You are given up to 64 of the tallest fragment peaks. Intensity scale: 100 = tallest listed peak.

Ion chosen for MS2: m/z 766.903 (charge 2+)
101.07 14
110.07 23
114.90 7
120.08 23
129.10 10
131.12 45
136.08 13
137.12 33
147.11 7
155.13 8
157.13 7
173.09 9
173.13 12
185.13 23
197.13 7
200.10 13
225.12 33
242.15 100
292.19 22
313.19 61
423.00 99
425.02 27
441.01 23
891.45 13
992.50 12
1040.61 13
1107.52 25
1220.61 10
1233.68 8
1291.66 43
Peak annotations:
y1 +K[Label:13C(6)15N(2)]	155.13
y2 +H	292.19
y7	891.45
y8 +T	992.50
y9 +D	1107.52
y10 +L	1220.61
y11 +A	1291.66
b2 +LQ	242.15
b3 +A	313.19
y1-H2O	137.12
b2-NH3	225.12
internal AL-CO	157.13
internal AL	185.13
internal QA	200.10
Imm-Q	101.07
Imm-H	110.07
Possible identities:
- LQALDTGWNELHK[Label:13C(6)15N(2)] (confidence 99%)
Calculated monoisotopic mass: 1531.7874 Da | Intensity explained: 59% | Bond coverage: 7 of 12 | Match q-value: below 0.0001 | Neutral mass: 1531.791 Da

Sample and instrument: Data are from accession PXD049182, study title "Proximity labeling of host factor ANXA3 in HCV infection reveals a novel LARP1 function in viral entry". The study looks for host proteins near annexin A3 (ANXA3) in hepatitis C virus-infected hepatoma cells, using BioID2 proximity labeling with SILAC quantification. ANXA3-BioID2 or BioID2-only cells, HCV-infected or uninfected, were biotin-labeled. Recorded for this sample: organism: Homo sapiens; hepatitis C virus; strain: Huh7.5; material: cell lysate streptavidin pull-down; extract: biotinylated proteins, streptavidin enrichment, in-gel trypsin digest. The proteins underwent trypsin digestion. The instrument in this experiment was Q Exactive; ions were fragmented by HCD.